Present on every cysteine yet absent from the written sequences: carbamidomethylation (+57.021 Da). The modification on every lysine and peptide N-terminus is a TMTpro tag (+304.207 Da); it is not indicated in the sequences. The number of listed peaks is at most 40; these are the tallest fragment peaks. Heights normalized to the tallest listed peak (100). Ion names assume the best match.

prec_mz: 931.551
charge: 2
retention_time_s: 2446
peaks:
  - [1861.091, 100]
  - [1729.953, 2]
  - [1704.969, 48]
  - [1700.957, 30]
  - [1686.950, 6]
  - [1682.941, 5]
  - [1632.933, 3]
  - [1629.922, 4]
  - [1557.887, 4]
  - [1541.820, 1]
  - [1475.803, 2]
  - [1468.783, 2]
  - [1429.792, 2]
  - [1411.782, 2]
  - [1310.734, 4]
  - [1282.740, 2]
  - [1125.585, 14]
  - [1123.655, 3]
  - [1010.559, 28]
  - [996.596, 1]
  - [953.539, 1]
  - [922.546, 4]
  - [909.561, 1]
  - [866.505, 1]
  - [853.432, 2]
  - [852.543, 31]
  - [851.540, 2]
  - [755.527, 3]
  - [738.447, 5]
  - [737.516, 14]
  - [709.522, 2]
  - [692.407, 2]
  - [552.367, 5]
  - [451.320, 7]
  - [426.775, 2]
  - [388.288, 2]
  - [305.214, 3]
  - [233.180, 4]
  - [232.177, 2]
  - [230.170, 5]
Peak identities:
451.320	y_1 +K
552.367	y_2 +T
738.447	y_3 +W
866.505	y_4 +Q
953.539	y_5 +S
1010.559	y_6 +G
1125.585	y_7 +N[+0.9840]
737.516	b_1 +K
852.543	b_2 +N[+0.9840]
909.561	b_3 +G
996.596	b_4 +S
1310.734	b_6 +QW
1411.782	b_7 +T
709.522	a_1
1282.740	a_6
922.546	precursor-H2O^2
305.214	tag ion
Sequences that fit:
- KN[+0.9840]GSQWTK, confident
PTMs: deamidation on N2
Chemical formula: C65[13C]21H139N15[15N]6O23
Backbone bonds with an ion: 7 of 7
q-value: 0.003
Protein: Actin-related protein 2/3 complex subunit 1A (Arpc1a, Q99PD4)
Location: 37-44
Residues the ladder does not order: none

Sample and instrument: Organism of origin: Rattus norvegicus. Experimental condition: material: hippocampus; time: aged (70 weeks old at start); tmt mix: ethanol gavage and water gavage rats; fraction: 13. Digested with trypsin. MS instrument: Q Exactive HF.